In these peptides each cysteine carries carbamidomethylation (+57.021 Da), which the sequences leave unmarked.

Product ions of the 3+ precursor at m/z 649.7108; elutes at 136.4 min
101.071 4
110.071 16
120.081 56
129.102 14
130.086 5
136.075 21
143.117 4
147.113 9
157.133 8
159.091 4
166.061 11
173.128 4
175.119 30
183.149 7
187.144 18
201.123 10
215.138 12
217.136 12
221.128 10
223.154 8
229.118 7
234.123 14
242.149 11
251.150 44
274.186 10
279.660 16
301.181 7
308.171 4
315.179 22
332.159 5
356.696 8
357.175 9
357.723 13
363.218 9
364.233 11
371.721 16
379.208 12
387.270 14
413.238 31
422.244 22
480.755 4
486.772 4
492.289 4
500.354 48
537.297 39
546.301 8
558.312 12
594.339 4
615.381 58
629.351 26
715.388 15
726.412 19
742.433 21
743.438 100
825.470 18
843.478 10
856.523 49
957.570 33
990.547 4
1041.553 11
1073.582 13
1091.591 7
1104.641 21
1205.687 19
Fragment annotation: 175.12 [y1 +R]; 274.19 [y2 +V]; 387.27 [y3 +I]; 500.35 [y4 +I]; 615.38 [y5 +D]; 743.44 [y6 +Q]; 856.52 [y7 +L]; 957.57 [y8 +T]; 1104.64 [y9 +F]; 1205.69 [y10 +T]; 251.15 [b2 +LH]; 364.23 [b3 +I]; 558.31 [b5 +GH]; 279.66 [b5^2]; 629.35 [b6 +A]; 315.18 [b6^2]; 742.43 [b7 +L]; 371.72 [b7^2]; 843.48 [b8 +T]; 422.24 [b8^2]; 990.55 [b9 +F]; 1091.59 [b10 +T]; 546.30 [b10^2]; 726.41 [y6-17]; 363.22 [y6-18^2]; 594.34 [y10-18^2]; 825.47 [b8-18]; 413.24 [b8-18^2]; 486.77 [b9-18^2]; 1073.58 [b10-18]; 537.30 [b10-18^2]; 223.15 [a2]; 187.14 [internal LT-28]; 201.12 [internal DI-28]; 215.14 [internal LT]; 229.12 [internal DI]; 242.15 [internal LQ]; 308.17 [internal HIG]; 357.18 [internal LQD]; 379.21 [internal IGHA]; 101.07 [immonium Q]; 110.07 [immonium H]; 120.08 [immonium F]
Putative IDs:
* LHIGHALTFTLQDIIVR	confident, 99%
Explained intensity: 83%
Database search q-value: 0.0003

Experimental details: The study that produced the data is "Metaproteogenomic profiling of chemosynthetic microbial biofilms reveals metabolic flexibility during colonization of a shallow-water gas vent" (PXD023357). Conditions of this sample: organism: microbial mat metagenome (Epsilon- and Gammaproteobacteria); material: filamentous microbial biofilm; setting: shallow-water marine gas vent, about 3 m depth; extract: total protein, Laemmli buffer and urea, in-gel trypsin digest; method: label-free nanoLC-MS/MS, C18, Q Exactive HF, data-dependent acquisition. Proteolysis: trypsin.